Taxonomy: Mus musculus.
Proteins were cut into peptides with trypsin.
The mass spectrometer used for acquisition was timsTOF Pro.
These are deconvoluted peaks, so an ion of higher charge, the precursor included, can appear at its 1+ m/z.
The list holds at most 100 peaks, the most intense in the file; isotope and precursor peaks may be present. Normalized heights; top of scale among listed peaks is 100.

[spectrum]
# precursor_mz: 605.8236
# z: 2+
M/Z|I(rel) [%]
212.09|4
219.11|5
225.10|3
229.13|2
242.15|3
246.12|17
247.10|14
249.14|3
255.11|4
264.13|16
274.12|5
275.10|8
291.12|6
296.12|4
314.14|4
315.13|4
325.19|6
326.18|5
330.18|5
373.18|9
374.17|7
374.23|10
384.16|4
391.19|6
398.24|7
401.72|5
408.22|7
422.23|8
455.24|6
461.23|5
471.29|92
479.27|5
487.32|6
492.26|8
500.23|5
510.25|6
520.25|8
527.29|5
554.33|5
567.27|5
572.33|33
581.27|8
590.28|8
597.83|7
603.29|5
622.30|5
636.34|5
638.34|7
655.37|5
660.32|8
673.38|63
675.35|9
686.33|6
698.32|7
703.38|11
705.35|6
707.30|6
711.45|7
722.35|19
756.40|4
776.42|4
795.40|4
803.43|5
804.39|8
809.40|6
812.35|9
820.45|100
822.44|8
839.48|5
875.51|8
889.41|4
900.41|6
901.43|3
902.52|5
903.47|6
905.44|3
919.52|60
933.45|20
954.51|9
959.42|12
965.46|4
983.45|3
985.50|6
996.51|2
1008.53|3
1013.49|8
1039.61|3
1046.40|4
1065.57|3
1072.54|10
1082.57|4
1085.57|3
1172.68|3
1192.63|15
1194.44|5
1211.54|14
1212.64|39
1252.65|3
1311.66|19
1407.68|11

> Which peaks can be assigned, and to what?
820.45	y7
471.29	y4
673.38	y6
919.52	y8
572.33	y5
933.45	b8-H2O
722.35	b6-H2O
264.13	a2
374.23	y3
373.18	b3-H2O
275.10	b2-NH3
520.25	b4-H2O
374.17	b3-NH3
391.19	b3
401.72	y7-H2O^2+
274.12	b2-H2O
554.33	y5-H2O
803.43	y7-NH3
655.37	y6-H2O
622.30	b5-NH3
1082.57	y9
1065.57	y9-NH3

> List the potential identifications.
QYVFTTPNIK, probability 99%